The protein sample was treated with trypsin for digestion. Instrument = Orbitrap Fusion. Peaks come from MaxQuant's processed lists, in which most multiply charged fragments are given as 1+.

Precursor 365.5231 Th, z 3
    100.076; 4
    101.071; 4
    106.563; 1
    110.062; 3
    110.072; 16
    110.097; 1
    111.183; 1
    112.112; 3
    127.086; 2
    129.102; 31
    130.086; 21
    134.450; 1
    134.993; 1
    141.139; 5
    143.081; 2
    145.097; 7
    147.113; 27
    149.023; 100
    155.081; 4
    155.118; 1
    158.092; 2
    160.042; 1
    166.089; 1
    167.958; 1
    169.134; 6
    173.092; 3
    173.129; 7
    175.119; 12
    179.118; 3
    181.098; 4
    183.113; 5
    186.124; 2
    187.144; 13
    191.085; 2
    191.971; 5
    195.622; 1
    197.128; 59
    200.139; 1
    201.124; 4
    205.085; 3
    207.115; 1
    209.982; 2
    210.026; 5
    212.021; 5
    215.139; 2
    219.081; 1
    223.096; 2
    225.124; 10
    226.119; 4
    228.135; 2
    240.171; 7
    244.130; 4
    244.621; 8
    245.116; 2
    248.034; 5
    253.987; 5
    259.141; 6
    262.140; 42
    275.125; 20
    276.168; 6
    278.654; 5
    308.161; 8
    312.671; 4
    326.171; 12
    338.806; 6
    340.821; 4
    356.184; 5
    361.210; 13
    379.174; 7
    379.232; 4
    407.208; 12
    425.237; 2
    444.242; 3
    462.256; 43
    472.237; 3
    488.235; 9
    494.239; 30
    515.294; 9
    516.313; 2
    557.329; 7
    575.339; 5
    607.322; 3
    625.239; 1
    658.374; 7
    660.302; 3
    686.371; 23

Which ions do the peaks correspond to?
110.072: Imm-H | 158.092: y1-NH3 | 175.119: y1 | 244.621: b4²⁺ | 259.141: y2-NH3 | 275.125: b2 | 276.168: y2 | 356.184: b3-H2O | 407.208: y3 | 488.235: b4 | 494.239: y4 | 607.322: y5

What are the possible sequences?
HHVNISMTR
Posterior probability: 99%

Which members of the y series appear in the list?
y1, y2, y3, y4 and y5.

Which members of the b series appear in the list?
b2 and b4.

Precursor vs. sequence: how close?
Calc. m/z 365.5223, error +2.2 ppm.